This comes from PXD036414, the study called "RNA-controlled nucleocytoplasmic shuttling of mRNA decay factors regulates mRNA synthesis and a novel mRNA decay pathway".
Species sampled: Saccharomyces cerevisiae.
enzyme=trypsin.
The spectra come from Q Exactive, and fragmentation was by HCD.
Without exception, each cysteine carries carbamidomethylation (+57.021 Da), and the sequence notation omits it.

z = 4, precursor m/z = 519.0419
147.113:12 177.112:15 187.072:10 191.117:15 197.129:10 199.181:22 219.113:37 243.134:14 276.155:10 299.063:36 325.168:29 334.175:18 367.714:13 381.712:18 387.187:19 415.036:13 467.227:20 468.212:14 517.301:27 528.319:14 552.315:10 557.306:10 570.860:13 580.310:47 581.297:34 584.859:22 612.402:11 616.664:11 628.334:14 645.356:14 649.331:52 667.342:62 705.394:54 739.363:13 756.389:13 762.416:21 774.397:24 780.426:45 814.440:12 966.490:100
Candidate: KLIGSIKPW[+31.9898]LMEQLQEK (prob. 0.80)
Neutral mass: 2072.138 Da
Assignments:
147.113 12 y1
177.112 15 ?
187.072 10 ?
191.117 15 ?
197.129 10 ?
199.181 22 ?
219.113 37 ?
243.134 14 ?
276.155 10 y2
299.063 36 ?
325.168 29 ?
334.175 18 ?
367.714 13 ?
381.712 18 ?
387.187 19 y3-17
415.036 13 ?
467.227 20 ?
468.212 14 ?
517.301 27 y4
528.319 14 b9^2+
552.315 10 ?
557.306 10 int. IKPW[+31.9898]
570.860 13 ?
580.310 47 ?
581.297 34 ?
584.859 22 b10^2+
612.402 11 b6
616.664 11 ?
628.334 14 y5-17
645.356 14 y5
649.331 52 ?
667.342 62 ?
705.394 54 ?
739.363 13 ?
756.389 13 y6-18
762.416 21 ?
774.397 24 y6
780.426 45 ?
814.440 12 ?
966.490 100 ?